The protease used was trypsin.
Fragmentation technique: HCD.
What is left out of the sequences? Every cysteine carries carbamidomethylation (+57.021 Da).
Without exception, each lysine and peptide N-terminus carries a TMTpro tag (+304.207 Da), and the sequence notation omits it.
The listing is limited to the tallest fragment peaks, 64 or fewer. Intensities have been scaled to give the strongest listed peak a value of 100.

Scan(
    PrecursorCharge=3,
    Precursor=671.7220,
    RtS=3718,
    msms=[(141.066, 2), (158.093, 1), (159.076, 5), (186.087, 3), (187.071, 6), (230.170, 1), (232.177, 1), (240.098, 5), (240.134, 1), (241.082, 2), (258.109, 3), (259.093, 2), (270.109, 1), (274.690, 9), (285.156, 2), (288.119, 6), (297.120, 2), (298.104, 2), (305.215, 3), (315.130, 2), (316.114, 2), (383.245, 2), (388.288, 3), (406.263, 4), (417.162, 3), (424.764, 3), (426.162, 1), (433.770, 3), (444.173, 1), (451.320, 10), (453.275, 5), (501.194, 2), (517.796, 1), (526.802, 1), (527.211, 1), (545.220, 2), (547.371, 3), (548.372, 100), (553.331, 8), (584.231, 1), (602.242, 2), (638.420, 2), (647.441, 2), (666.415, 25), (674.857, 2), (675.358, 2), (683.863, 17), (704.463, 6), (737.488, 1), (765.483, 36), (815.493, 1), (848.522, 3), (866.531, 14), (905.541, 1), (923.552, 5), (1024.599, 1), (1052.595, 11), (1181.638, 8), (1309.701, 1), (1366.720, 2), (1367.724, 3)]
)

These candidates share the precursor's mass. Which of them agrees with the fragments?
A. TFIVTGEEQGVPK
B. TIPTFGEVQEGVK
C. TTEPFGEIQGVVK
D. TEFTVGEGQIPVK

Candidate A.

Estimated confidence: very strong, 99%
Annotated peaks: y2 (548.37), b4 (765.48), b3 (666.42), b5 (866.53), b7 (1052.60), y1 (451.32), y2^2 (274.69), b2 (553.33), b8 (1181.64), int. TGE (288.12), y4 (704.46), int. GE (187.07), b6 (923.55), int. EQ-H2O (240.10), int. TG (159.08), b1 (406.26), int. TGEE (417.16), int. QG (186.09), tag ion (305.22), b10 isotope (1367.72), int. EQ (258.11), b5-H2O (848.52), b10 (1366.72), int. GEE (316.11), a3 (638.42), int. EE-H2O (241.08), int. EQG (315.13), int. EQG-H2O (297.12), int. GEE-H2O (298.10), y3 (647.44), int. EE (259.09), int. QGV (285.16), int. TG-H2O (141.07), a7 (1024.60), b6-H2O (905.54), int. GEEQ (444.17), a4 (737.49), y5-NH3 (815.49), int. TGE-H2O (270.11), b9 (1309.70), int. QG-CO (158.09)